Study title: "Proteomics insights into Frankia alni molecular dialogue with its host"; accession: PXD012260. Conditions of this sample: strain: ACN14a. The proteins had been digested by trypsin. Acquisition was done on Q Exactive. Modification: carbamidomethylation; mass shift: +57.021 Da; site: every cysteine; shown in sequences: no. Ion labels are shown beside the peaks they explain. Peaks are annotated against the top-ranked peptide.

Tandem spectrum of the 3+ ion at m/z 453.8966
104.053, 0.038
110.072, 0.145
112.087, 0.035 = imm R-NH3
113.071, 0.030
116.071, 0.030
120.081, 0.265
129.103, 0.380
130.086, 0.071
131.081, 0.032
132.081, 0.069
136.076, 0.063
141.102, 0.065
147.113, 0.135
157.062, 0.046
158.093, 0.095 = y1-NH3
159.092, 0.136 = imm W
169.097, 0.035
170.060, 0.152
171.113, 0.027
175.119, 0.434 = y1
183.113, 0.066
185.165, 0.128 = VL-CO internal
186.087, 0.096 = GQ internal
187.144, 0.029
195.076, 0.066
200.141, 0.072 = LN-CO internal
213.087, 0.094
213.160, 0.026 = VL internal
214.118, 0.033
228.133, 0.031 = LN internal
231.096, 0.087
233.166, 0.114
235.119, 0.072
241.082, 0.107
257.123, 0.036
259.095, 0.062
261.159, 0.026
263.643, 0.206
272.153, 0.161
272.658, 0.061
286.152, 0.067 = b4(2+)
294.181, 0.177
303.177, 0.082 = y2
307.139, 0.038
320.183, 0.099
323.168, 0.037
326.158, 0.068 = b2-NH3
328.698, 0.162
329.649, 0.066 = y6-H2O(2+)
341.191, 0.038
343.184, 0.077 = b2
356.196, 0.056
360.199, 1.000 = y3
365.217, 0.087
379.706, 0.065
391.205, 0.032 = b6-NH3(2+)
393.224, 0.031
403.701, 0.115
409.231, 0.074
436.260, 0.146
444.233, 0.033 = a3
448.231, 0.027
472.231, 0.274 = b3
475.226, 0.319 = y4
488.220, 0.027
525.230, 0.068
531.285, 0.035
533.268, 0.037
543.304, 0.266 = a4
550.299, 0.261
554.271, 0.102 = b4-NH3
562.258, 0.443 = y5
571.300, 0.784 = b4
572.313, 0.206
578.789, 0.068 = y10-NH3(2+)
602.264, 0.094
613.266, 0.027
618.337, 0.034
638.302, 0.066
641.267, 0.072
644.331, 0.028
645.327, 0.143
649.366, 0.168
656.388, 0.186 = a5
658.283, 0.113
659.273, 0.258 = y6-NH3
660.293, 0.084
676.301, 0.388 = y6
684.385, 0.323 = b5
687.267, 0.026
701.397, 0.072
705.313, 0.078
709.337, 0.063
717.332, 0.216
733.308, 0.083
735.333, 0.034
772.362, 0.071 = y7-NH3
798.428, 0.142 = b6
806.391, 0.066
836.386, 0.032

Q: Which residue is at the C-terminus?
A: R, arginine.

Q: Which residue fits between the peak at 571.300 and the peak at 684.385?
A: A residue mass of 113.084, that of leucine or isoleucine (L/I), matches the observed gap of 113.085.

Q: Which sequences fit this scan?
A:
  WREVLNSDGQR (99%)

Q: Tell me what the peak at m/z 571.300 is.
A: Peak m/z 571.300 -> b4: the first 4 residues (WREV), charge 1+.

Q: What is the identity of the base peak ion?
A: The peak at m/z 360.199 is y3: the last 3 residues (GQR), charge 1+.